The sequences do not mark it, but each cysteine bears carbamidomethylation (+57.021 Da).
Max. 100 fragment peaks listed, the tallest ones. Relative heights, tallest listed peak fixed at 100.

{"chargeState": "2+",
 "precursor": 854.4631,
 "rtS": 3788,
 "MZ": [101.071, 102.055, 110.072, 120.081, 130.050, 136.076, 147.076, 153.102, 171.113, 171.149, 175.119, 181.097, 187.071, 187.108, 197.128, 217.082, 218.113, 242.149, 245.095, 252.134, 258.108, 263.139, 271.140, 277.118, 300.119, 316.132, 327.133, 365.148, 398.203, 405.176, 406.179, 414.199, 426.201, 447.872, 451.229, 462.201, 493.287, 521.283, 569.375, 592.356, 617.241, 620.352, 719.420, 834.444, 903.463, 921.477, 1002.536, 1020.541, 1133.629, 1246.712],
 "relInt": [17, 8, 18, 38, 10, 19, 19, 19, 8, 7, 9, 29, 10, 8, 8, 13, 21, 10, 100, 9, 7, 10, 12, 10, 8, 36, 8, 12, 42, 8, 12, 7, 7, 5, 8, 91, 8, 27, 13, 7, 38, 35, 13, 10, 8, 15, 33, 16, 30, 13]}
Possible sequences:
  NGVIHVVDSVIIPM[+15.9949]AQ - 0.99
Calculated monoisotopic mass: 1706.9025 Da
Precursor error: +5.3 ppm
Share of listed intensity explained: 66%
Cleavages seen: 12 of 15
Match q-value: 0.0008
Neutral mass: 1706.912 Da
Specificity: one end was not made by the enzyme
Peak identities:
245.095 int(PM[+15.9949])
462.201 y4
398.203 y4-CH4SO
316.132 int(PM[+15.9949]A)
620.352 b6
1002.536 b10-H2O
1133.629 b11
521.283 b5
218.113 y2
147.076 y1
110.072 immonium H
101.071 immonium Q
1020.541 b10
921.477 b9
719.420 b7
1246.712 b12
365.148 y3
271.140 b3
130.050 y1-NH3
834.444 b8
903.463 b9-H2O
493.287 a5
451.229 int(HVVD)
187.108 int(SV)
592.356 a6

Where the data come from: The sample was sourced from Synechococcus elongatus PCC 7942 = FACHB-805. Conditions of this sample: strain: PCC 7942; material: isolated thylakoid membranes; genotype: wild type; medium: BG11; treatment: growth light (40 µmol photons m-2 s-1); time: 14 days. Peptides were generated by digestion with trypsin. The instrument was Q Exactive.